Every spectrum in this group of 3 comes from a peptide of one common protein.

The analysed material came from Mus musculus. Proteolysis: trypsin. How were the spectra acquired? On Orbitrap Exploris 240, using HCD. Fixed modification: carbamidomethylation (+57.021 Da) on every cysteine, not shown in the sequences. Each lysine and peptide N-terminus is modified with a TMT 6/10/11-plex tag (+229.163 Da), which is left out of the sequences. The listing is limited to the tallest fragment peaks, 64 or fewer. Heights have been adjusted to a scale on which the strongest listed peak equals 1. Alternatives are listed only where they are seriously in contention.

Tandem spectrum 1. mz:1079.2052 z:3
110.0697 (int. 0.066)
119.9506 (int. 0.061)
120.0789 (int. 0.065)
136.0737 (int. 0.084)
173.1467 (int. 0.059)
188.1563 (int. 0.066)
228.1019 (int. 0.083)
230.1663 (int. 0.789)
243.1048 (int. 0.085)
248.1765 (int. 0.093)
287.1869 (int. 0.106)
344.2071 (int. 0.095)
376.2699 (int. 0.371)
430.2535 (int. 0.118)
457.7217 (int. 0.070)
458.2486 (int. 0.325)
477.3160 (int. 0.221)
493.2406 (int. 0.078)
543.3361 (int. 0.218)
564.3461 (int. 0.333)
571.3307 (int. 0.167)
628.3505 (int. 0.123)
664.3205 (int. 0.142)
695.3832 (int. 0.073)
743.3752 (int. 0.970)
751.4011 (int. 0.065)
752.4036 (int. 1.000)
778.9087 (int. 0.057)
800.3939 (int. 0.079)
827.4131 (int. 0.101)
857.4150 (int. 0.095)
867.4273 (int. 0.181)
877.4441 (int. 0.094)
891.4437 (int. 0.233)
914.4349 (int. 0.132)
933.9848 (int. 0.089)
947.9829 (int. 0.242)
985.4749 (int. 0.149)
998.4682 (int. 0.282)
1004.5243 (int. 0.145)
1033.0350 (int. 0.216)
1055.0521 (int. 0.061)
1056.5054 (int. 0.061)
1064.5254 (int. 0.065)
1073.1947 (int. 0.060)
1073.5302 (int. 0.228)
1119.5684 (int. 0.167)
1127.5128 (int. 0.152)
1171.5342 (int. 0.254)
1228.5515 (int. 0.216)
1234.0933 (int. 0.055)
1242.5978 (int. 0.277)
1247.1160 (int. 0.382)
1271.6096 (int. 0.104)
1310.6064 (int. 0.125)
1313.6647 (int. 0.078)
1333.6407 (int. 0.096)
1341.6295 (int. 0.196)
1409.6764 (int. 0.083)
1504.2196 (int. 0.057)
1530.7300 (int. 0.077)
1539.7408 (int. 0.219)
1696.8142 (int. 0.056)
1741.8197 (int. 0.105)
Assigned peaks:
376.2699,y1
477.3160,y2
564.3461,y3
695.3832,y4
752.4036,y5
867.4273,y6
998.4682,y7
1127.5128,y8
1228.5515,y9
1341.6295,y10
1696.8142,y13
1033.0350,y16++
1247.1160,y22++
287.1869,b1
344.2071,b2
458.2486,b3
571.3307,b4
628.3505,b5
743.3752,b6
800.3939,b7
857.4150,b8
914.4349,b9
985.4749,b10
1056.5054,b11
1171.5342,b12
664.3205,b13++
827.4131,b16++
891.4437,b17++
947.9829,b18++
1004.5243,b19++
1055.0521,b20++
1119.5684,b21++
1242.5978,b23++
1310.6064,b13-NH3
1409.6764,b14-NH3
1234.0933,b23-NH3++
430.2535,a3
543.3361,a4
1073.1947,parent-H2O+++
1073.5302,parent-NH3+++
243.1048,internal NQ
230.1663,intact tag
Candidate: GGNIGDGGGAADRVINQILTEMDGMSTK
Probability correct: 99%
Next best: none close

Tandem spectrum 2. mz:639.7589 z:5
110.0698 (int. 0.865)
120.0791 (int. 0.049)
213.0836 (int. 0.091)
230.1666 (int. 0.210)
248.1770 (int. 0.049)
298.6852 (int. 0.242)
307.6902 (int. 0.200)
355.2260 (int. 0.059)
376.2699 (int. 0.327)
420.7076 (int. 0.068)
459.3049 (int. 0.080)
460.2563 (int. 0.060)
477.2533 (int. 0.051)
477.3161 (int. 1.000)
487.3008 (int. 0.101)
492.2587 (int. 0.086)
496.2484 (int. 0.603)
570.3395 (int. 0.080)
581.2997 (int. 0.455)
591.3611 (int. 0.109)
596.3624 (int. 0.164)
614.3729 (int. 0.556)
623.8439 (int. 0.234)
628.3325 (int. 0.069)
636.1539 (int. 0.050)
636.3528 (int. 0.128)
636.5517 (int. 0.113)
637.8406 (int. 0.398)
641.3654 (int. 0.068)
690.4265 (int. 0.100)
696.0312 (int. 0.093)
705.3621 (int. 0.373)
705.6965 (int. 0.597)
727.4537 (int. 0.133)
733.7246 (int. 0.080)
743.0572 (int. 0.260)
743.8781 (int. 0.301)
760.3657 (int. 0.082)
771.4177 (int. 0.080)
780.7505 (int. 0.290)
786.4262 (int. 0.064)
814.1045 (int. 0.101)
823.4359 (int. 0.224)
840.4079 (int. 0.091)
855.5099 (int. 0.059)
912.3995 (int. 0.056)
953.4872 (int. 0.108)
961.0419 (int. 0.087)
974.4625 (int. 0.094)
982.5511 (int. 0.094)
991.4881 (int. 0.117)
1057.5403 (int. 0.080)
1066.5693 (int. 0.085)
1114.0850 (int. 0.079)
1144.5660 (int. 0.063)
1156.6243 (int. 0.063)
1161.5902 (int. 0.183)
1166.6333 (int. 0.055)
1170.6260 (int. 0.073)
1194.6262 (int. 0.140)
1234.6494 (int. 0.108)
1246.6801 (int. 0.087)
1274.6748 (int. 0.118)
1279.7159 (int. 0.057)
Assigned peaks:
376.2699,y1
477.3161,y2
614.3729,y3
307.6902,y3++
727.4537,y4
855.5099,y5
570.3395,y13+++
961.0419,y15++
492.2587,b2
991.4881,b6
496.2484,b6++
1161.5902,b8
581.2997,b8++
1274.6748,b9
637.8406,b9++
743.8781,b11++
1057.5403,b17++
705.3621,b17+++
1114.0850,b18++
743.0572,b18+++
1170.6260,b19++
780.7505,b19+++
1234.6494,b20++
823.4359,b20+++
459.3049,y2-H2O
596.3624,y3-H2O
298.6852,y3-H2O++
355.2260,y4-H2O++
760.3657,b4-NH3
974.4625,b6-NH3
1144.5660,b8-NH3
1246.6801,a9
636.1539,parent-H2O^5
636.3528,parent-NH3^5
213.0836,internal PD
110.0698,immonium H
120.0791,immonium F
230.1666,intact tag
636.5517,parent-NH3^5 13C
705.6965,b17+++ 13C
Candidate: FDREVDIGIPDATGRLEILQIHTK
Probability correct: 99%
Next best: none close

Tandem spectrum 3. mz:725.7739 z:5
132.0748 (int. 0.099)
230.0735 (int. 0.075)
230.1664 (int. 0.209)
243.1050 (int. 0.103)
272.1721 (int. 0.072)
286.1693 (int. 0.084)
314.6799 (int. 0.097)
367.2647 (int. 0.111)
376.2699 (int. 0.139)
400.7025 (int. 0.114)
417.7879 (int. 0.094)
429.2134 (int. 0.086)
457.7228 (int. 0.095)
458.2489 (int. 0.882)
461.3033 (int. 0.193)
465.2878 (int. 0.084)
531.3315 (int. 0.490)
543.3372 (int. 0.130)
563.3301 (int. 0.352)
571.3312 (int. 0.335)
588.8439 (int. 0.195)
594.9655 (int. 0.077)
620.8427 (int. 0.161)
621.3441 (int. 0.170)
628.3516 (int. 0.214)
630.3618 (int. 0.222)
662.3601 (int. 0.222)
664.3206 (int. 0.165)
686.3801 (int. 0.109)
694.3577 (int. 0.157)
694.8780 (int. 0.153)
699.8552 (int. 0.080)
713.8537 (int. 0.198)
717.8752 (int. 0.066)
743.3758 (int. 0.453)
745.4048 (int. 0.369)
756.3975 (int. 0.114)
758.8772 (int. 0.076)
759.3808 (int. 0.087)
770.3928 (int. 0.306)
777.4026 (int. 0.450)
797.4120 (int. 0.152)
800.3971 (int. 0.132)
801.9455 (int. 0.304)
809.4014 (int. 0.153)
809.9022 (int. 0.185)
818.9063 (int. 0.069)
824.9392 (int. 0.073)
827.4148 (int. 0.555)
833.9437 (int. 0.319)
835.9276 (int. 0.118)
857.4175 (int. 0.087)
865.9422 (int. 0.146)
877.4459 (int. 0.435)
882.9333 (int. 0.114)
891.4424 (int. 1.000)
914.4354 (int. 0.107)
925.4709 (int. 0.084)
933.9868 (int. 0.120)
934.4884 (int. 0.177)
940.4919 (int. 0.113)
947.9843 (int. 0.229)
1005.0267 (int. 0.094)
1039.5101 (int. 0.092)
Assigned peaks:
376.2699,y1
367.2647,y2++
417.7879,y3++
461.3033,y4++
563.3301,y6++
620.8427,y7++
694.3577,y8++
758.8772,y9++
809.4014,y10++
865.9422,y11++
458.2489,b3
571.3312,b4
628.3516,b5
743.3758,b6
800.3971,b7
857.4175,b8
914.4354,b9
664.3206,b13++
713.8537,b14++
770.3928,b15++
827.4148,b16++
891.4424,b17++
947.9843,b18++
531.3315,y6-CH4SO++
588.8439,y7-CH4SO++
662.3601,y8-CH4SO++
777.4026,y10-CH4SO++
833.9437,y11-CH4SO++
818.9063,b16-NH3++
882.9333,b17-NH3++
543.3372,a4
230.0735,internal GDG
243.1050,internal NQ
230.1664,intact tag
621.3441,y7++ 13C
759.3808,y9++ 13C
809.9022,y10++ 13C
Candidate: GGNIGDGGGAADRVINQILTEM[Oxidation]DGM[Oxidation]STKK
Probability correct: 99%
Next best: none close

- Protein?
  Transitional endoplasmic reticulum ATPase (Vcp, Q01853).

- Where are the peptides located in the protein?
  FDREVDIGIPDATGRLEILQIHTK (363-386), GGNIGDGGGAADRVINQILTEMDGMSTK (587-614), GGNIGDGGGAADRVINQILTEMDGMSTKK (587-615).

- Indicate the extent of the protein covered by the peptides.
  53 of 806 residues, which is 7%.